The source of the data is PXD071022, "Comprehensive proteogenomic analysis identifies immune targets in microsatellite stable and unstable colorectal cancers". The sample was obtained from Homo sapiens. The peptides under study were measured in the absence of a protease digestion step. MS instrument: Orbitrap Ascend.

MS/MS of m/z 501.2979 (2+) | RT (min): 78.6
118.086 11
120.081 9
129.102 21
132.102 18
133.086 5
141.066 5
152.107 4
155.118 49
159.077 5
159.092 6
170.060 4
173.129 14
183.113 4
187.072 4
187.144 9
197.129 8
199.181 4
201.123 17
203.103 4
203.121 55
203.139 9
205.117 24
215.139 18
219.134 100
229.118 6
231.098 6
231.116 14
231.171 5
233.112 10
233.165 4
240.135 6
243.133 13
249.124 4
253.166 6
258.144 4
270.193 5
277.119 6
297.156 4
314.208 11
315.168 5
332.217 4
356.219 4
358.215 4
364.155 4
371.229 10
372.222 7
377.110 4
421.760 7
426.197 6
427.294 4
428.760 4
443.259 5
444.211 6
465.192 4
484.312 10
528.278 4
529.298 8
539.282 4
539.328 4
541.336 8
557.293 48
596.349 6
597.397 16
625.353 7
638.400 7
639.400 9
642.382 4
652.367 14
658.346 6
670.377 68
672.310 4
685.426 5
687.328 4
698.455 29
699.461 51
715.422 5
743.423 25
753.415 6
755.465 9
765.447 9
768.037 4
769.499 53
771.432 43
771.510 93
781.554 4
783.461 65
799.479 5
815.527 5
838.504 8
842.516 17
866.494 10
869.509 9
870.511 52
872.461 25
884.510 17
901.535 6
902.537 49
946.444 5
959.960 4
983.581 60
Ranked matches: {"GEKELILTV": 0.99}
Modified residues: none
Molecular formula: C45H80N10O15
Monoisotopic mass: 1000.5805 Da
Share of listed intensity explained: 31%
Protein: Sorting nexin-27 (SNX27, Q96L92)
Protein's organism: Homo sapiens
Measured neutral mass: 1000.581 Da
Order not shown by the fragments: G1-E2
Marked peaks:
y1: 118.086
y2: 219.134
y3: 332.217
y7: 815.527
b2: 187.072
b3: 315.168
b4: 444.211
b5: 557.293
b6: 670.377
b7: 783.461
b8: 884.510
y2-H2O: 201.123
y3-H2O: 314.208
y4-H2O: 427.294
b3-H2O: 297.156
b4-H2O: 426.197
b5-H2O: 539.282
b6-H2O: 652.367
b7-H2O: 765.447
b8-H2O: 866.494
a2: 159.077
a5: 529.298
a6: 642.382
a7: 755.465
internal ELI: 356.219
internal KEL: 371.229
internal KELI: 484.312